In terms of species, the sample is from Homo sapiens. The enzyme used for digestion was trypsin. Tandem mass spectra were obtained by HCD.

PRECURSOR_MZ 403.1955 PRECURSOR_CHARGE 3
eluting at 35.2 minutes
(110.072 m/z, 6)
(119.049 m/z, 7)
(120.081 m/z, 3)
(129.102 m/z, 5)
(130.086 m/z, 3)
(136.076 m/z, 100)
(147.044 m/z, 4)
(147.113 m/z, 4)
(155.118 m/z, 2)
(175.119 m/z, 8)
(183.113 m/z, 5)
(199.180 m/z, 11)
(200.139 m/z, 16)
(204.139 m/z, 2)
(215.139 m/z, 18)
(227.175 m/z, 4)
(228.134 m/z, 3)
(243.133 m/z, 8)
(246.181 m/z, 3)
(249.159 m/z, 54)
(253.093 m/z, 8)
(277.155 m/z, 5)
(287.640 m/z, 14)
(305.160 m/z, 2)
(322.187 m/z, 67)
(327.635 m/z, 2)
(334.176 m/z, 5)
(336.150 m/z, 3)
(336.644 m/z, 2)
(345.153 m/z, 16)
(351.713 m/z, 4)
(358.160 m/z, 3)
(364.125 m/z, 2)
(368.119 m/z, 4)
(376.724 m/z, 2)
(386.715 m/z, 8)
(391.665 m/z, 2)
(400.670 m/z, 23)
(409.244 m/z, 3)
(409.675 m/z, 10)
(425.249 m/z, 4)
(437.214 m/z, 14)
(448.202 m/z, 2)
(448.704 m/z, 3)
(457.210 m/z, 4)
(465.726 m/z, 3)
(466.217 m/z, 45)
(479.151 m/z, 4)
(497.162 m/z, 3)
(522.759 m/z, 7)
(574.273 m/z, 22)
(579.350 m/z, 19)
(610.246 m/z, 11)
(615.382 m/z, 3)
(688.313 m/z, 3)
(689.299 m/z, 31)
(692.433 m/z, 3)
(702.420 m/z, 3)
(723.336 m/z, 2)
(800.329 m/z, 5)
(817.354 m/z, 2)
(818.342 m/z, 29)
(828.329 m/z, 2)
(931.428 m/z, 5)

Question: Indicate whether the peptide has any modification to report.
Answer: Yes; deamidation on N5.

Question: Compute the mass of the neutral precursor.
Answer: 1206.565 Da, which is the difference m/z − 1.00728 multiplied by 3.

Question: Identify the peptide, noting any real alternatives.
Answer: YILEN(+0.98)HDFR
Chance of being right: 99%
Not ruled out: nothing close

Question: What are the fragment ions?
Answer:
y1 +R	175.119
y2 +F	322.187
y3 +D	437.214
y4 +H	574.273
y4^2	287.640
y5 +N(+0.98)	689.299
y5^2	345.153
y6 +E	818.342
y6^2	409.675
y7 +L	931.428
y7^2	466.217
y8^2 +I	522.759
b2 +YI	277.155
y2-17	305.160
y5-18^2	336.150
y5-17^2	336.644
y6-18	800.329
y6-18^2	400.670
y7-18^2	457.210
a2	249.159
int. IL-28	199.180
int. LE-28	215.139
int. IL	227.175
int. LE	243.133
int. N(+0.98)H	253.093
int. LEN(+0.98)	358.160
int. N(+0.98)HD	368.119
int. EN(+0.98)HD	497.162
Imm-H	110.072
Imm-F	120.081
Imm-Y	136.076